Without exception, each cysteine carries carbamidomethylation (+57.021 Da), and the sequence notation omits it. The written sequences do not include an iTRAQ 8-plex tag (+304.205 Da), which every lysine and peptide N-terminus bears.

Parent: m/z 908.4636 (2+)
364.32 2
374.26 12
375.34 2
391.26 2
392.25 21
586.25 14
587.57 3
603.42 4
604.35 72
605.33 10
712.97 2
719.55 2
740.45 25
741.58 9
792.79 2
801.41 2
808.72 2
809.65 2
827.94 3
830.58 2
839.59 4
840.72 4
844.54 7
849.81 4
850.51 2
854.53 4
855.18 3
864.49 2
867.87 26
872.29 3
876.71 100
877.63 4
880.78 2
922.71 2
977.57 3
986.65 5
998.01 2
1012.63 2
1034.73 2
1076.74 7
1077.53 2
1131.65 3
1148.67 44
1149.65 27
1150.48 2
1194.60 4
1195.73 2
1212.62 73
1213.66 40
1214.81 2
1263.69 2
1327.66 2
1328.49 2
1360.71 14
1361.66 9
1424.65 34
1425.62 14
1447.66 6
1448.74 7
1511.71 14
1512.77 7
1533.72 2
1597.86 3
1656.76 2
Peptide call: SPDPEM(+15.99)VPQGSPVR (90%)
PTMs: oxidation on M6
Chemical formula: C70[13C]7H126N21[15N]O26S
Mass error: -0.7 ppm
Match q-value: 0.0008
Precursor neutral mass: 1814.913 Da
Stretches of unproven order: P2-D3, P4-E5, P8-R14
Fragment assignments:
364.32 2 = a1
374.26 12 = none
375.34 2 = none
391.26 2 = none
392.25 21 = b1
586.25 14 = b3-H2O
587.57 3 = none
603.42 4 = none
604.35 72 = b3
605.33 10 = b3 M+1
712.97 2 = none
719.55 2 = none
740.45 25 = y7
741.58 9 = y7 M+1
792.79 2 = none
801.41 2 = none
808.72 2 = none
809.65 2 = none
827.94 3 = none
830.58 2 = b5
839.59 4 = y8
840.72 4 = none
844.54 7 = none
849.81 4 = none
850.51 2 = none
854.53 4 = none
855.18 3 = none
864.49 2 = none
867.87 26 = none
872.29 3 = none
876.71 100 = none
877.63 4 = none
880.78 2 = none
922.71 2 = none
977.57 3 = b6
986.65 5 = y9
998.01 2 = none
1012.63 2 = none
1034.73 2 = none
1076.74 7 = b7
1077.53 2 = none
1131.65 3 = none
1148.67 44 = none
1149.65 27 = none
1150.48 2 = none
1194.60 4 = y11-H2O
1195.73 2 = y11-H2O M+1
1212.62 73 = y11
1213.66 40 = y11 M+1
1214.81 2 = none
1263.69 2 = none
1327.66 2 = none
1328.49 2 = none
1360.71 14 = none
1361.66 9 = none
1424.65 34 = y13
1425.62 14 = y13 M+1
1447.66 6 = none
1448.74 7 = none
1511.71 14 = none
1512.77 7 = none
1533.72 2 = none
1597.86 3 = none
1656.76 2 = none

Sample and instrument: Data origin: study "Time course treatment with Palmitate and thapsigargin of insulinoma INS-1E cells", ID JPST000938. The material is from Rattus rattus. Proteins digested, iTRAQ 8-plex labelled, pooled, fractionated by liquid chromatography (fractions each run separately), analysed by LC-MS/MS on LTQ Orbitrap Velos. Conditions of this sample: material: INS-1E insulinoma cells; strain: INS-1E. Digestion protease: trypsin. Instrument: LTQ Orbitrap Velos, CID. Fragment masses are of low resolution, good to about 0.5 m/z.